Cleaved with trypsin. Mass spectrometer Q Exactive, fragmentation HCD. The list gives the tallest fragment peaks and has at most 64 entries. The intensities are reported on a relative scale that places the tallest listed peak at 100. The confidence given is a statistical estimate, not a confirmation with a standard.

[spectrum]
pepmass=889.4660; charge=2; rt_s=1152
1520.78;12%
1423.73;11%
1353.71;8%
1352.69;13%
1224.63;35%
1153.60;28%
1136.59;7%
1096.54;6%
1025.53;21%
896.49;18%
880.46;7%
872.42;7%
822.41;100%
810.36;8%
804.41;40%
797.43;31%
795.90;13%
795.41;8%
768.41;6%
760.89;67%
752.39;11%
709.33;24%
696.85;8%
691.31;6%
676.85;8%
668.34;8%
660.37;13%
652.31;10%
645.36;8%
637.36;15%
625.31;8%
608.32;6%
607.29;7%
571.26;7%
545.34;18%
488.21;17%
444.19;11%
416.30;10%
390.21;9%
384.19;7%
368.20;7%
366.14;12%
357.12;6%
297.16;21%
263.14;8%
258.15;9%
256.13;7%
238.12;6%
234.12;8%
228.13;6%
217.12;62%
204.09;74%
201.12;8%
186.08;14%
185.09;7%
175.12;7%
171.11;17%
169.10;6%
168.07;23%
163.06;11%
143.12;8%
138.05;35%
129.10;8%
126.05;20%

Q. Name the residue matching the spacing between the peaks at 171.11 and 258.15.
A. The peaks are 87.04 apart, matching serine (S) with residue mass 87.03.

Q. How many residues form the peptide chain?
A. It has 16 residues.

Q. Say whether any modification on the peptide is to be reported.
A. The answer is no.

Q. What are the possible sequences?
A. VASPAQAQEVHDELRK
Estimated probability: 99%
Other candidates: none in contention

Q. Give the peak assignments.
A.
760.89: y13(2+)
804.41: y14(2+)
1224.63: y10
797.43: y6
1153.60: y9
1025.53: y8
297.16: int(PAQ)
896.49: y7
545.34: y4
171.11: b2
660.37: y5
1352.69: y11
795.90: y14-NH3(2+)
1520.78: y13
1423.73: y12
752.39: y13-NH3(2+)
416.30: y3
258.15: b3
668.34: y11-NH3(2+)
795.41: y14-H2O(2+)
143.12: a2
129.10: y1-H2O
676.85: y11(2+)
384.19: int(SPAQ)
256.13: int(ASP)
880.46: parent-H2O(2+)
368.20: int(PAQA)
238.12: int(ASP-H2O)

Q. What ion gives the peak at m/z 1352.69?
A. m/z 1352.69 is identified as y11, representing the last 11 residues (QAQEVHDELRK), charge 1+.

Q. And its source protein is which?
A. Triosephosphate isomerase, cytosolic (CTIMC, P48491, Arabidopsis thaliana), residues 176 to 191.

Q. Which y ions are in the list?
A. y3, y4, y5, y6, y7, y8, y9, y10, y11, y12, y13 and y14.